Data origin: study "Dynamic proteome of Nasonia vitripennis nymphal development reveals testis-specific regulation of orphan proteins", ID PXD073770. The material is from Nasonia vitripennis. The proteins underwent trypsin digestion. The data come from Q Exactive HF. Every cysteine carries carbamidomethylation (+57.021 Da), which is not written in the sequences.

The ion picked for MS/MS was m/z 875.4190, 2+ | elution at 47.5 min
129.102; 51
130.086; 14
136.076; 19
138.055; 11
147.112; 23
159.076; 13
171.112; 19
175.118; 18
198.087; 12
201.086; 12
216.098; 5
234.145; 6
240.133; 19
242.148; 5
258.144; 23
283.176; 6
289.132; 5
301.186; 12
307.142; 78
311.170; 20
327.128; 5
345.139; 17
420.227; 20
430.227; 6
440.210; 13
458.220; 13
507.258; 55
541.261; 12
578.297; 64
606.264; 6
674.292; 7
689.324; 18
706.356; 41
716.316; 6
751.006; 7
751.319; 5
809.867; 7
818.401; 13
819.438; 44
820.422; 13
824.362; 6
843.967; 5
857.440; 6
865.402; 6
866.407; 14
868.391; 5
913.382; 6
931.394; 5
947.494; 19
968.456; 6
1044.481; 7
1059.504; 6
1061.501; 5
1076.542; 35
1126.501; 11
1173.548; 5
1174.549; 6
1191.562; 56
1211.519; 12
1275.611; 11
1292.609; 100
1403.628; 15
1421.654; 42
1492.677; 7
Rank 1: LGSAETDEQLQASICK [99%]
Molecular formula: C71H120N20O29S | Precursor error: -0.9 ppm | Bond coverage: 14 of 15 | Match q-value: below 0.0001 | Neutral mass: 1748.823 Da | Residues the ladder does not order: L1-G2
Peaks accounted for: 129.10 y1-H2O, 130.09 y1-NH3, 147.11 y1, 159.08 internal SA, 171.11 b2, 198.09 internal GSA-H2O, 201.09 internal AE, 216.10 internal GSA, 240.13 b3-H2O, 242.15 internal QL, 258.14 b3, 289.13 y2-H2O, 307.14 y2, 311.17 b4-H2O, 345.14 internal GSAE, 420.23 y3, 430.23 a5, 440.21 b5-H2O, 458.22 b5, 507.26 y4, 541.26 b6-H2O, 578.30 y5, 674.29 b7, 689.32 y6-NH3, 706.36 y6, 809.87 y15-H2O^2+, 819.44 y7, 866.41 precursor-H2O^2+, 913.38 b9-H2O, 931.39 b9, 947.49 y8, 1044.48 b10, 1059.50 y9-NH3, 1076.54 y9, 1173.55 y10-H2O, 1174.55 y10-H2O M+1, 1191.56 y10, 1292.61 y11, 1421.65 y12, 1492.68 y13